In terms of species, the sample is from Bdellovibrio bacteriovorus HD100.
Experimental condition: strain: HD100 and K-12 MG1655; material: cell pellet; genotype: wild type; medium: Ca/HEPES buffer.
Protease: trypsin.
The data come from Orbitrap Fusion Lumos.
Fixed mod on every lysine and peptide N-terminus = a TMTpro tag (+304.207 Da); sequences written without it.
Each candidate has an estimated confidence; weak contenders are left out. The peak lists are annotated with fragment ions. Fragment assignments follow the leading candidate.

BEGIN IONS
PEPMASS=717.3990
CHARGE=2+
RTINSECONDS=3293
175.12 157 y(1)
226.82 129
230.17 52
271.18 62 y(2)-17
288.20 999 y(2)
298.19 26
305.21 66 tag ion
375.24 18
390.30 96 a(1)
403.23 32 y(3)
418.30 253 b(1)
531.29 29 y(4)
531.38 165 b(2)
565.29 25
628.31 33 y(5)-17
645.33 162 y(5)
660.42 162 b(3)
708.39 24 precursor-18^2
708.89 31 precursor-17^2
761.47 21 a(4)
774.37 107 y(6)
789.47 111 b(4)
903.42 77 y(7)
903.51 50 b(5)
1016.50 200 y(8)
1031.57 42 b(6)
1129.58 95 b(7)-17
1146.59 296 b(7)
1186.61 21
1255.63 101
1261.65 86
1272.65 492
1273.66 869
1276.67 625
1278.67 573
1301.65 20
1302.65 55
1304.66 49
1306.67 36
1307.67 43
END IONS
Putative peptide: LIEENQDLR, probability 99%
Mods: only the fixed ones
Monoisotopic mass: 1432.7846 Da
Error: -0.8 ppm
Intensity explained: 50%
Protein: Recombinase (Bd2271, Q6MKV6)
Protein's organism: Bdellovibrio bacteriovorus